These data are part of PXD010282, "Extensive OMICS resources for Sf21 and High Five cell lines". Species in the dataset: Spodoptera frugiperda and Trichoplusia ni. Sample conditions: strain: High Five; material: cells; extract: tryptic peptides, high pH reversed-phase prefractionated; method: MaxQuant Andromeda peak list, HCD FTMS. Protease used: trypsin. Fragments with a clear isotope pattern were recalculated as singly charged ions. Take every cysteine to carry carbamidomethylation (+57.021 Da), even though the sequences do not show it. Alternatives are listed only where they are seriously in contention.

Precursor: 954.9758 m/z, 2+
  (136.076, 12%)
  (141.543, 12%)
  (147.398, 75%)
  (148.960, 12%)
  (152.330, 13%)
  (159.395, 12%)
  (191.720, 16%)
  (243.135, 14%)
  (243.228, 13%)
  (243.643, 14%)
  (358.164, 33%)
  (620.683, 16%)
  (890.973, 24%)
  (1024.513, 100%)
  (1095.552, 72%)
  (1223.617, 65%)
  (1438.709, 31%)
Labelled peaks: 1024.513 is y9, 1095.552 is y10 +A, 1223.617 is y11 +Q, 1438.709 is y13 +SQ, 243.135 is b2 +IE, 358.164 is b3 +D
Call: IEDLSQQATMAAAERFK
Match probability: 90%
Other possibilities: n/a
Molecular formula: C81H133N23O28S | Precursor error: -2.1 ppm | Intensity explained: 59% | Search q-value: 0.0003 | Observed mass: 1907.937 Da